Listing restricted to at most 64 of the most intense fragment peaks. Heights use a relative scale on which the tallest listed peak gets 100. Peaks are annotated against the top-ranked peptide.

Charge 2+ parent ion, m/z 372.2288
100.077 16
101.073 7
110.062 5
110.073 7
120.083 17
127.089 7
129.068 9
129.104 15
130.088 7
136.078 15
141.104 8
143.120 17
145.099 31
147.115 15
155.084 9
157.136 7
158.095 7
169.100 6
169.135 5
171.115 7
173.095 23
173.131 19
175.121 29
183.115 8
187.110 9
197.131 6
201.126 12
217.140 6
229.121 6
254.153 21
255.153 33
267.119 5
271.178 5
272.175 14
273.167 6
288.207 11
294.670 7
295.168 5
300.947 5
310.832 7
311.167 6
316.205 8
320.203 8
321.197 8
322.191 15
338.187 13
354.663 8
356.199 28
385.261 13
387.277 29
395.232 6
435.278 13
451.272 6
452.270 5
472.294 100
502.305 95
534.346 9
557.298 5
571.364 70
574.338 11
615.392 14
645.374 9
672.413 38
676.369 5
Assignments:
175.121	y1 +R
288.207	y2 +I
387.277	y3 +V
502.305	y4 +D
615.392	y5 +I
672.413	y6 +G
129.068	b2 +AG
158.095	y1-NH3
271.178	y2-NH3
101.073	a2
Best match: AGIDVIR
Certainty: 99%
Mods: none
Calculated mass: 742.4337 Da
Error: +12.5 ppm
Matched intensity: 25%
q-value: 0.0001
Neutral mass: 742.443 Da

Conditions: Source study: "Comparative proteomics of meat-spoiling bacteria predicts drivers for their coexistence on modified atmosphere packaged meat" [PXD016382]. The sample: material: bacterial cells; medium: meat simulation medium; time: exponential growth phase. Proteins were digested with trypsin. Data were collected with HCD fragmentation on Q Exactive HF-X.